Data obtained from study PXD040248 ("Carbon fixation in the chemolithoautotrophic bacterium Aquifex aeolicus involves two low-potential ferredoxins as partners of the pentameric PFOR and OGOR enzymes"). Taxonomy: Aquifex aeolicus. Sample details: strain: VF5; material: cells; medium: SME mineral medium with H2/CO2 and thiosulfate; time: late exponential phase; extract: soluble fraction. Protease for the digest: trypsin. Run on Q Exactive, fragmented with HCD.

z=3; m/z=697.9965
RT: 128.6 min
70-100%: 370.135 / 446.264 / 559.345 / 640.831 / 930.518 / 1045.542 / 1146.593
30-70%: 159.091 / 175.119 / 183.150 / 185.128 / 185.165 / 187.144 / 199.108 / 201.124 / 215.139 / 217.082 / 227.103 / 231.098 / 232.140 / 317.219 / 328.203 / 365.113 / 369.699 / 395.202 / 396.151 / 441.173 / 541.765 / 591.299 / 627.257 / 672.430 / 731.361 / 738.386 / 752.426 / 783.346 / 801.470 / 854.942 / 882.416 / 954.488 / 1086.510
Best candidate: ESNGAWETATDEEIIEGIK, probability 99%
PTMs: none | Chemical formula: C89H138N22O36 | Calculated mass: 2090.9644 Da | Share of listed intensity explained: 46% | From protein: Threonine synthase (thrC1, O66864) | Protein positions: 315-333 | Taxon: Aquifex aeolicus | Stretches of unproven order: E1-S2, N3-A9, G17-K19
Explained peaks:
159.091	immonium W
217.082	b2
231.098	internal-ET
317.219	y3
328.203	y6-NH3^2+
370.135	b4-H2O
441.173	b5-H2O
446.264	y4
559.345	y5
627.257	b6-H2O
672.430	y6
801.470	y7
930.518	y8
1045.542	y9
1146.593	y10